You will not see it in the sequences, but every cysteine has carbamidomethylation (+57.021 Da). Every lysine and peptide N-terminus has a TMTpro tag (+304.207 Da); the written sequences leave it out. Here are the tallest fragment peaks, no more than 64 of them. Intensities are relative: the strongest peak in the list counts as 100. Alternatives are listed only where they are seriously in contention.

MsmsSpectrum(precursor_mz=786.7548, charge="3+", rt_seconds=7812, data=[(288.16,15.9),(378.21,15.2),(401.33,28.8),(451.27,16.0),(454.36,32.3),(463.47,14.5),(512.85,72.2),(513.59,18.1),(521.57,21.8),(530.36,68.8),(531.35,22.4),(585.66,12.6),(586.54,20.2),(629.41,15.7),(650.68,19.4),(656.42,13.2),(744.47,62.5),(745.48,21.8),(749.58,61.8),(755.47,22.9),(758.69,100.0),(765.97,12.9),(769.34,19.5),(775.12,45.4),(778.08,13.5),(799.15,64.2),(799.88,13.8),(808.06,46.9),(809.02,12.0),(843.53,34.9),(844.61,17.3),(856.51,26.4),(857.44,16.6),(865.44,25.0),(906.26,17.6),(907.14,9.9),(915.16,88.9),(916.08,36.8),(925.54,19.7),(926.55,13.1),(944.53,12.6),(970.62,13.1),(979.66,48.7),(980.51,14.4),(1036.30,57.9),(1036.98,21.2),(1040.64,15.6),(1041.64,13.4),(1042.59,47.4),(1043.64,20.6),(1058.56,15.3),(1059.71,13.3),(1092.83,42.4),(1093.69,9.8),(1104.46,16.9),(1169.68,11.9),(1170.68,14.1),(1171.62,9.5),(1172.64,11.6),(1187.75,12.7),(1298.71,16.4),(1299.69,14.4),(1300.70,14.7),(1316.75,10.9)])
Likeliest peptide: TSYVTSVEENTVDVEILR
Chance of being right: 0.99
Modifications: only the fixed ones; Calculated mass: 2357.2287 Da; Explained intensity: 69%; Backbone bonds with an ion: 14 of 17; Protein: Desmocollin-2 (DSC2, Q02487); Protein positions: 358-375; Residues whose order the peaks leave open: T1-Y3, S6-V7
Annotation:
| m/z | ion |
|---|---|
| 758.69 | b(11)²⁺ |
| 915.16 | b(14)²⁺ |
| 530.36 | y(4) |
| 799.15 | b(12)-H2O²⁺ |
| 744.47 | y(6) |
| 749.58 | b(11)-H2O²⁺ |
| 1036.30 | b(16)²⁺ |
| 979.66 | b(15)²⁺ |
| 1042.59 | b(7) |
| 808.06 | b(12)²⁺ |
| 1092.83 | b(17)²⁺ |
| 843.53 | y(7) |
| 401.33 | y(3) |
| 856.51 | b(5) |
| 865.44 | b(13)²⁺ |
| 755.47 | b(4) |
| 531.35 | y(4) isotope |
| 745.48 | y(6) isotope |
| 1043.64 | b(7) isotope |
| 925.54 | b(6)-H2O |
| 844.61 | y(7) isotope |
| 857.44 | b(5) isotope |
| 1298.71 | y(11)-H2O |
| 288.16 | y(2) |
| 629.41 | y(5) |
| 1040.64 | y(9)-H2O |
| 1058.56 | y(9) |
| 378.21 | a(1) or b(4)²⁺ |
| 1300.70 | b(9) |
| 1299.69 | y(11)-H2O isotope |
| 1170.68 | y(10)-NH3 |
| 656.42 | b(3) |
| 970.62 | b(15)-H2O²⁺ |
| 1187.75 | y(10) |
| 944.53 | y(8) |
| 1169.68 | y(10)-H2O |
| 1316.75 | y(11) |

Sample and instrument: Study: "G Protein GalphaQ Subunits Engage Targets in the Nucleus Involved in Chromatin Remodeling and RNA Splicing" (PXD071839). The sample comes from Homo sapiens. Conditions of this sample: strain: HEK293A; material: cells; extract: streptavidin pulldown of biotinylated proteins; multiplexed conditions: Galphaq(Q209L)-TurboID, Galphaq(wild type)-TurboID, TurboID-CaaX control. Enzymatic digestion was performed using trypsin. Acquisition details: instrument Orbitrap Fusion, fragmentation CID. The fragment scans are low resolution (about ±0.5 m/z).